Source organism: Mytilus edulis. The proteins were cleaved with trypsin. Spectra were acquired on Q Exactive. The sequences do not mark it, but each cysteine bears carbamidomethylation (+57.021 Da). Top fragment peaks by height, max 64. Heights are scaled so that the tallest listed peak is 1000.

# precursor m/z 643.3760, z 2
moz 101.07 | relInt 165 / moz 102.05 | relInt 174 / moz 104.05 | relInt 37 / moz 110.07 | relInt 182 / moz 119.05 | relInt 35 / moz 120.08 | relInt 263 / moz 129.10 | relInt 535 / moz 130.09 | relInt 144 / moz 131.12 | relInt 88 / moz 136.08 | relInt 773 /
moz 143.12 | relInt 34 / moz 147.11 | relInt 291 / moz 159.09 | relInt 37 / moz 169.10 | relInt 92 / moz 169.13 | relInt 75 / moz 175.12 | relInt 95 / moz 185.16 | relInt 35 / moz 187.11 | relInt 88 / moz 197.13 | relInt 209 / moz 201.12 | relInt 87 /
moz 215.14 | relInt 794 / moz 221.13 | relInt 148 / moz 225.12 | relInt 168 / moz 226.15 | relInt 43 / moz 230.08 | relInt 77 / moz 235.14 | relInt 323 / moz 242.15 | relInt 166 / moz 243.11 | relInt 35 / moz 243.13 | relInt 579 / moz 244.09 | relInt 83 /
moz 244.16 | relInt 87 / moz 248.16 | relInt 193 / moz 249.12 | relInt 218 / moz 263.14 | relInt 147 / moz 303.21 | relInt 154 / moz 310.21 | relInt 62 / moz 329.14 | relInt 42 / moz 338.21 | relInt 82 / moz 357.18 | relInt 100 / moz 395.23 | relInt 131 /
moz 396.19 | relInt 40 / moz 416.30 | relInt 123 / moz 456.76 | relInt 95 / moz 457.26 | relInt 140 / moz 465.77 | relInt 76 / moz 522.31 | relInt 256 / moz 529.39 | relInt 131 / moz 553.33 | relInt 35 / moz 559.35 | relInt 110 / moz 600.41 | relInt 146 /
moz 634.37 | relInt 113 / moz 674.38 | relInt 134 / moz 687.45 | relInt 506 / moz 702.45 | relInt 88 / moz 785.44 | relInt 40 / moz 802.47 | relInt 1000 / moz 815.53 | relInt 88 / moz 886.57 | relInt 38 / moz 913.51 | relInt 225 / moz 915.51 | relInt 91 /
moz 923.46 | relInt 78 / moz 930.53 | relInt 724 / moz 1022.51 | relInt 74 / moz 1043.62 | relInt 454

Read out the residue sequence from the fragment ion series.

The precursor at m/z 643.3760 with charge 2+ has a neutral mass of 1284.737 Da.

From the C-terminus, the y series, with water plus one proton (19.018) as its origin:
y1 147.11: +128.09 = K
y2 303.21: +156.10 = R
y3 416.30: +113.09 = L/I
y4 529.39: +113.09 = L/I
y5 600.41: +71.02 = A
y6 687.45: +87.04 = S
y7 802.47: +115.02 = D
y8 930.53: +128.06 = Q
y9 1043.62: +113.09 = L/I
Last y ion to MH+: 242.12 = possibly E + L/I, or K + N

From these steps alone: [gap 242.12]LQDSALLRK. Read L as L or I.

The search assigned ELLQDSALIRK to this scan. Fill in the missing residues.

242.12 = EL (calculated 242.127)
Peptide mass: 1284.740 Da (calculated).

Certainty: firm
Interpreted peaks: 101.07 is imm(Q); 102.05 is a1+; 129.10 is y1-H2O+; 130.09 is y1-NH3+; 147.11 is y1+; 215.14 is a2+; 225.12 is b2-H2O+; 242.15 is int(LQ); 243.13 is b2+; 244.09 is int(QD); 303.21 is y2+; 338.21 is b3-H2O+; 357.18 is int(LQD); 416.30 is y3+; 456.76 is y8-H2O++; 457.26 is y8-NH3++; 465.77 is y8++; 522.31 is y9++; 529.39 is y4+; 600.41 is y5+; 634.37 is prec-H2O++; 687.45 is y6+; 785.44 is y7-NH3+; 802.47 is y7+; 913.51 is y8-NH3+; 930.53 is y8+; 1043.62 is y9+